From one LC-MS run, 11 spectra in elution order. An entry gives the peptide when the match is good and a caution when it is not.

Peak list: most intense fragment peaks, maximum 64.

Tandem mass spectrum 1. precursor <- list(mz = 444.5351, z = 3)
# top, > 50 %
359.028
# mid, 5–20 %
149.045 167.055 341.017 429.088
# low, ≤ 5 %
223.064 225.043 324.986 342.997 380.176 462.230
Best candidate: M[+15.9949]DTTK[+114.0429]YSEAR (60%)
Explained peaks:
  462.230 y4

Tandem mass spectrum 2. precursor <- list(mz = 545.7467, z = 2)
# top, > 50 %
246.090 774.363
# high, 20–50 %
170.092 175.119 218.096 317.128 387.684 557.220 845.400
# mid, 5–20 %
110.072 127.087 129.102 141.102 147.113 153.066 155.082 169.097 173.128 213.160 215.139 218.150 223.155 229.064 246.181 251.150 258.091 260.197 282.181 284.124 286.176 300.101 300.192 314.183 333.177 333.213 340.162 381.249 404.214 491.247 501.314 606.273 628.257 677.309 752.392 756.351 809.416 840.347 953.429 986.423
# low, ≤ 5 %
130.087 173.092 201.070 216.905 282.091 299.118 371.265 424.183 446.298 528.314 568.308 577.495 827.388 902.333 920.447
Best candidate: NMAPADSADAK (99%)
Bonds covered: 9 of 10
From protein: Superoxide dismutase (A0A0F7SJJ7)
Organism: Phaffia rhodozyma
Explained peaks:
  147.113 y1
  218.150 y2
  333.177 y3
  404.214 y4
  491.247 y5
  606.273 y6
  677.309 y7
  774.363 y8
  387.684 y8^2
  845.400 y9
  246.090 b2
  317.128 b3
  129.102 y1-H2O
  130.087 y1-NH3
  756.351 y8-H2O
  827.388 y9-H2O
  229.064 b2-NH3
  299.118 b3-H2O
  300.101 b3-NH3
  218.096 a2
  141.102 internal AP-CO
  169.097 internal AP
  284.124 internal PAD
  557.220 internal PADSAD

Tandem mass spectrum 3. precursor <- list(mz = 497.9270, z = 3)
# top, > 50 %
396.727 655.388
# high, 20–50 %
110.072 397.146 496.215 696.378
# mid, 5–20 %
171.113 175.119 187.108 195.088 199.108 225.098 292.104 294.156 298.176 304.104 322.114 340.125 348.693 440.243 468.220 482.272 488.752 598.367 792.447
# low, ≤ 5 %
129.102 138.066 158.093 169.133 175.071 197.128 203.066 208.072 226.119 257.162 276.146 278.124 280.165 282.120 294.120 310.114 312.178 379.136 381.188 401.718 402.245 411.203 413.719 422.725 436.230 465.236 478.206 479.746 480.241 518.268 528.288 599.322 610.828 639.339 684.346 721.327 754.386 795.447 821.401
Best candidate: DVK[+114.0429]TLHGDHLSR (90%)
Bonds covered: 5 of 11
From protein: Pre-rRNA-processing protein PNO1 (A0A0F7STM2)
Organism: Phaffia rhodozyma
Explained peaks:
  175.119 y1
  684.346 y6
  821.401 y7
  411.203 y7^2
  518.268 y9^2
  639.339 y10^2
  158.093 y1-NH3
  187.108 a2
  110.072 imm. H
Probable second peptide in the scan: DSHGVPQVR (2+), giving b2 203.066, b3 340.125, b4 397.146, y3 402.245, b5 496.215, y5 598.367, y6 655.388, b7 721.327, y7 792.447

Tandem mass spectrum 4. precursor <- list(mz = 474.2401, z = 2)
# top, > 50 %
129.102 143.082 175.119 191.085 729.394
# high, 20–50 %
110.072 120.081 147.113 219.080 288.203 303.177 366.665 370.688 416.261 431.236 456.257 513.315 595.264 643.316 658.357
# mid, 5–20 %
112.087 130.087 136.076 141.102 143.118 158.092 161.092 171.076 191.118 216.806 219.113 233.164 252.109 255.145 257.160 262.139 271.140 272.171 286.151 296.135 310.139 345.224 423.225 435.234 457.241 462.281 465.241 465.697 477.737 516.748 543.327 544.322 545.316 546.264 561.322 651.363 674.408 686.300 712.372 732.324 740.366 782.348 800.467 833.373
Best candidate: SMANQIQR (99%)
Bonds covered: 6 of 7
From protein: DNA-directed RNA polymerase III subunit RPC3 (A0A0F7SUK5)
Organism: Phaffia rhodozyma
Explained peaks:
  175.119 y1
  303.177 y2
  416.261 y3
  544.322 y4
  658.357 y5
  729.394 y6
  219.080 b2
  158.092 y1-NH3
  286.151 y2-NH3
  712.372 y6-NH3
  191.085 a2
  112.087 imm. R-NH3

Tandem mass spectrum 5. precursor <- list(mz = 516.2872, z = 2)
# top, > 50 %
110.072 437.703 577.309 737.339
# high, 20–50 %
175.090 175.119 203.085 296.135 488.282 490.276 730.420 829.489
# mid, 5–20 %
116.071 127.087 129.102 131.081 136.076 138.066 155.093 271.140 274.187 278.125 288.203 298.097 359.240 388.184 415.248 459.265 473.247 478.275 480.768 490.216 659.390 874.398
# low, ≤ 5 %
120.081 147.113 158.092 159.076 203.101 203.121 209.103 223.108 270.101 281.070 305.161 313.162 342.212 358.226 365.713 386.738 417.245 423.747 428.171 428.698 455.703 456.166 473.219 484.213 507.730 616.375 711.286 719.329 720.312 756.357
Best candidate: AMVK[+114.0429]EALR (99%)
Bonds covered: 7 of 7
From protein: sterol 22-desaturase (CYP61, K4MMI7)
Organism: Phaffia rhodozyma
Explained peaks:
  175.119 y1
  288.203 y2
  359.240 y3
  488.282 y4
  730.420 y5
  365.713 y5^2
  829.489 y6
  415.248 y6^2
  480.768 y7^2
  203.085 b2
  158.092 y1-NH3
  342.212 y3-NH3
  175.090 a2

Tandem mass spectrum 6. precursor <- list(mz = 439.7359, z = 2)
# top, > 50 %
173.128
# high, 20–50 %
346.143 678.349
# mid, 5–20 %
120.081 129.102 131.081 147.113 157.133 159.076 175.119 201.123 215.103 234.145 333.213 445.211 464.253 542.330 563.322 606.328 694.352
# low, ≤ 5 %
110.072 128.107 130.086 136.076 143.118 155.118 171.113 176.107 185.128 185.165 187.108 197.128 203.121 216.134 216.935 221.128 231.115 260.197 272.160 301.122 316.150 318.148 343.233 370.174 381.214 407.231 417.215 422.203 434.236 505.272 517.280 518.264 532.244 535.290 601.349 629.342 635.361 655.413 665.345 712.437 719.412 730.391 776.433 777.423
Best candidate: TVDVMVSK (99%)
Bonds covered: 7 of 7
From protein: ATP synthase subunit d, mitochondrial (A0A0F7SM68)
Organism: Phaffia rhodozyma
Explained peaks:
  147.113 y1
  234.145 y2
  333.213 y3
  464.253 y4
  563.322 y5
  678.349 y6
  777.423 y7
  201.123 b2
  316.150 b3
  129.102 y1-H2O
  130.086 y1-NH3
  216.134 y2-H2O
  173.128 a2
  187.108 internal VS
  203.121 internal VM-CO
  215.103 internal VD
  231.115 internal VM
  318.148 internal MVS
  346.143 internal DVM
  417.215 internal VMVS
  445.211 internal VDVM

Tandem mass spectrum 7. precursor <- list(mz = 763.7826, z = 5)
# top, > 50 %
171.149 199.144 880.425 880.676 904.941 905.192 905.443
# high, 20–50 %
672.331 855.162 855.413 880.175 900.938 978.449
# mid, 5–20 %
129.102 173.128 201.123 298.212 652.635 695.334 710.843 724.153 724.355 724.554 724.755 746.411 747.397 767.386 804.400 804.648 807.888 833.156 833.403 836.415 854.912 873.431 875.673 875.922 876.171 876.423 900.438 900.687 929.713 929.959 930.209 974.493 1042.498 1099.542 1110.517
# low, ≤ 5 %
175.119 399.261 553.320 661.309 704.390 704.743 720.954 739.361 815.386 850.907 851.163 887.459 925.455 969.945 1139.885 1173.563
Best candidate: VVVTSDAEHK[+114.0429]QPNVIKPEDHSESSLSSKPQGNEK (90%)
Bonds covered: 11 of 33
From protein: Ammonium transporter (AMT1, A0A0F7SN95)
Organism: Phaffia rhodozyma
Explained peaks:
  672.331 y6
  887.459 y8
  974.493 y9
  739.361 y14^2
  807.888 y15^2
  978.449 y18^2
  652.635 y18^3
  1042.498 y19^2
  695.334 y19^3
  836.415 y23^3
  724.153 y32^5
  199.144 b2
  298.212 b3
  399.261 b4
  129.102 y1-H2O
  969.945 y18-NH3^2
  171.149 a2
  724.355 y32^5 13C
  724.554 y32^5 13C2
  724.755 y32^5 13C3

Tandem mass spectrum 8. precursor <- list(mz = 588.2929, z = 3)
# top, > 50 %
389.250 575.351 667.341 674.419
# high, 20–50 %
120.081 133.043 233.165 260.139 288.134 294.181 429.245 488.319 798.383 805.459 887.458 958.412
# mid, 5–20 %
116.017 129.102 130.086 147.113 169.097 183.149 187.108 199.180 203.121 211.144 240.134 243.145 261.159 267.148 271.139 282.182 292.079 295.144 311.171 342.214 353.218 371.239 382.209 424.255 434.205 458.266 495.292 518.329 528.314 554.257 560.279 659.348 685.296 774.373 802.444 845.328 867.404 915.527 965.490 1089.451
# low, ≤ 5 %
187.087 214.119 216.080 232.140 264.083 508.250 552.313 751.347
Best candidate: LPAAAAGDMC[+57.0215]MVSVK[+114.0429]K (98%)
Bonds covered: 14 of 15
From protein: 60s ribosomal protein l23 (A0A0F7SES1)
Organism: Phaffia rhodozyma
Explained peaks:
  147.113 y1
  389.250 y2
  488.319 y3
  575.351 y4
  674.419 y5
  805.459 y6
  965.490 y7
  211.144 b2
  282.182 b3
  353.218 b4
  424.255 b5
  495.292 b6
  552.313 b7
  667.341 b8
  798.383 b9
  958.412 b10
  1089.451 b11
  129.102 y1-H2O
  130.086 y1-NH3
  371.239 y2-H2O
  183.149 a2
  169.097 internal PA
  187.108 internal VS
  214.119 internal AAA
  240.134 internal PAA
  264.083 internal MC[+57.0215]-CO
  271.139 internal AAAG
  292.079 internal MC[+57.0215]
  311.171 internal PAAA
  342.214 internal VK[+114.0429]
  382.209 internal PAAAA
  429.245 internal SVK[+114.0429]
  528.314 internal VSVK[+114.0429]
  133.043 imm. C(cam)

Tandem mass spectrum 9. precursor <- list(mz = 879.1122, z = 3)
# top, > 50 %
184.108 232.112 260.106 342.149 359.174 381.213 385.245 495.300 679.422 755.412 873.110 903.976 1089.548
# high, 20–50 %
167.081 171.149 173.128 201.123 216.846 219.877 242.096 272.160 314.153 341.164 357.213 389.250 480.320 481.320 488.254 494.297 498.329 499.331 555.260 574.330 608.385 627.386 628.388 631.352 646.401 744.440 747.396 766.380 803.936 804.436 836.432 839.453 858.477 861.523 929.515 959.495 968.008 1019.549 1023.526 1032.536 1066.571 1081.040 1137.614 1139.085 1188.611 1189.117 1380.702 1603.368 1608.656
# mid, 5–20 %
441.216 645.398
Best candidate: QMVVDQQEALLDQAHANLGGQK[+114.0429]K (85%) / QMVVDQQEALLDQAHANLGGQKK[+114.0429] (10%)
Bonds covered: 18 of 22
From protein: OTU (Ovarian tumor)-like cysteine protease (A0A0F7SUI4)
Organism: Phaffia rhodozyma
Explained peaks for the first candidate:
  389.250 y2
  574.330 y4
  631.352 y5
  744.440 y6
  858.477 y7
  929.515 y8
  1066.571 y9
  1137.614 y10
  1380.702 y12
  747.396 y13^2
  803.936 y14^2
  839.453 y15^2
  903.976 y16^2
  968.008 y17^2
  1089.548 y19^2
  1139.085 y20^2
  1188.611 y21^2
  836.432 y22^3
  260.106 b2
  359.174 b3
  959.495 y17-NH3^2
  1023.526 y18-NH3^2
  1081.040 y19-NH3^2
  242.096 b2-H2O
  341.164 b3-H2O
  342.149 b3-NH3
  441.216 b4-NH3
  555.260 b5-H2O
  232.112 a2
  873.110 parent-H2O^3
  804.436 y14^2 13C
  1189.117 y21^2 13C

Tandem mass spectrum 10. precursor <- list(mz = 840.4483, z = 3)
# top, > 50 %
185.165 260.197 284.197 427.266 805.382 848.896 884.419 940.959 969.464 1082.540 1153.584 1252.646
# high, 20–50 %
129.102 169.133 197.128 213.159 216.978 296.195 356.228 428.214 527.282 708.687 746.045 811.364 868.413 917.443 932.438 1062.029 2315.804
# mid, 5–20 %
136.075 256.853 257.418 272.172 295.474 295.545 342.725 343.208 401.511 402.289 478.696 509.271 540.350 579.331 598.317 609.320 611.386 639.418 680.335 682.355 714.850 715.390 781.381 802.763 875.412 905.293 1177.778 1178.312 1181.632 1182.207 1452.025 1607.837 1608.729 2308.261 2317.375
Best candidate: LVALK[+114.0429]LASPSEEHLGNHYADLK (90%)
Bonds covered: 10 of 21
From protein: Nucleoside diphosphate kinase (A0A0F7SRV1)
Organism: Phaffia rhodozyma
Explained peaks:
  260.197 y2
  609.320 y5
  917.443 y8
  805.382 y14^2
  848.896 y15^2
  884.419 y16^2
  940.959 y17^2
  1062.029 y18^2
  746.045 y19^3
  213.159 b2
  284.197 b3
  639.418 b5
  129.102 y1-H2O
  875.412 y16-H2O^2
  932.438 y17-NH3^2
  185.165 a2
  427.266 internal ALK[+114.0429]
  540.350 internal ALK[+114.0429]L
  136.075 imm. Y

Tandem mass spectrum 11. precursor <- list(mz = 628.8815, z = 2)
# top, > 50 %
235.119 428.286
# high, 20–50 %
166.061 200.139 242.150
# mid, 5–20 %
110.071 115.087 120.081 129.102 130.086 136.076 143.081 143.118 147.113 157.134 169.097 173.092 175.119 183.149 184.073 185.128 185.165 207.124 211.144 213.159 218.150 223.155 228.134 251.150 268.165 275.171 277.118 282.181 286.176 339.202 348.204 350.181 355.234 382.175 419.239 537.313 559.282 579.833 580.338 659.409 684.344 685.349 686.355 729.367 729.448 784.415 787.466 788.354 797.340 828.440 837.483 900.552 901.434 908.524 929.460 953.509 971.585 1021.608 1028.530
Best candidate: ALTAIQTAIVGAK (99%)
Bonds covered: 8 of 12
From protein: Catalase (A0A0F7SEQ8)
Organism: Phaffia rhodozyma
Explained peaks:
  147.113 y1
  218.150 y2
  275.171 y3
  659.409 y7
  787.466 y8
  900.552 y9
  971.585 y10
  185.128 b2
  286.176 b3
  129.102 y1-H2O
  130.086 y1-NH3
  200.139 y2-H2O
  268.165 b3-H2O
  339.202 b4-H2O
  1021.608 b11-H2O
  157.134 a2
  228.134 internal VGA

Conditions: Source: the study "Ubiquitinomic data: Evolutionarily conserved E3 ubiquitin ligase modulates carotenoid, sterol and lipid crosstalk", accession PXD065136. Taxonomy: Phaffia rhodozyma. Recorded for this sample: strain: CBS 6938; genotype: wild type; material: cells; time: 12 h culture; extract: K-ε-GG ubiquitin remnant peptide enrichment. The sample was digested using trypsin. The fragmentation method was HCD, and the measurements were made on Q Exactive HF-X.